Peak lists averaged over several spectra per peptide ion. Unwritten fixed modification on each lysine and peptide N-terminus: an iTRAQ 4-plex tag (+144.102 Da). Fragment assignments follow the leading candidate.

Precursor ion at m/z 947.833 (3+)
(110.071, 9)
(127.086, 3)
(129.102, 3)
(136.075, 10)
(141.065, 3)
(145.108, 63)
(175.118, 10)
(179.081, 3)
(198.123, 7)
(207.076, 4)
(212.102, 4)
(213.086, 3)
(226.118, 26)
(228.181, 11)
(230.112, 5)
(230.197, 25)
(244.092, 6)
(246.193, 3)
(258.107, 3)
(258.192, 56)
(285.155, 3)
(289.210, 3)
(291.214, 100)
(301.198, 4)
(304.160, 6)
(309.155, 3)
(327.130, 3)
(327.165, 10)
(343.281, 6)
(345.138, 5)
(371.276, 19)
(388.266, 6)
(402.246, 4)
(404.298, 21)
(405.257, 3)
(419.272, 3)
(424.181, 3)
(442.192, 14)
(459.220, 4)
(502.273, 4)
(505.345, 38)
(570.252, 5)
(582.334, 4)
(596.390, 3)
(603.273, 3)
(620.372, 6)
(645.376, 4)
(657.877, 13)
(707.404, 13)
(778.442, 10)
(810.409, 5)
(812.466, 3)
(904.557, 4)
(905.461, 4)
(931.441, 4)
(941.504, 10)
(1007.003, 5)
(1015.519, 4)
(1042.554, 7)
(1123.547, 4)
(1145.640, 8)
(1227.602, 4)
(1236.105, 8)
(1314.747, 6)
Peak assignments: imm. Y 136.075, whole tag 145.108, internal PQ-CO 198.123, internal QT-H2O 212.102, internal PQ 226.118, internal QT 230.112, a1 230.197, internal DQ 244.092, internal QE 258.107, b1 258.192, y1 291.214, internal PQT-H2O 309.155, internal QTD-H2O 327.130, internal PQT 327.165, a2 343.281, internal QTD 345.138, b2 371.276, y2 404.298, internal PQTD 442.192, internal NDK 502.273, y3 505.345, internal PQTDQ 570.252, b4 596.390, y4 620.372, y9++ 657.877, y5 707.404, y6 778.442, b6 812.466, y7 941.504, y15-NH3++ 1007.003, y15++ 1015.519, y8 1042.554, y17++ 1123.547, y19-NH3++ 1227.602, y19++ 1236.105, y9 1314.747
Likeliest peptide: LLPQTDQTQENDKTYASDTIK
Conf.: confident
Other possibilities: -
Modified residues: only the fixed ones
Molecular formula: C114[13C]9H201N30[15N]3O43
Calculated monoisotopic mass: 2840.4769 Da
Intensity explained: 80%
Cleavages seen: 13 of 20
Order not shown by the fragments: P3-Q4, T5-D6, Q7-D12

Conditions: The sample was prepared from Plasmodium falciparum. The spectra were recorded with HCD fragmentation.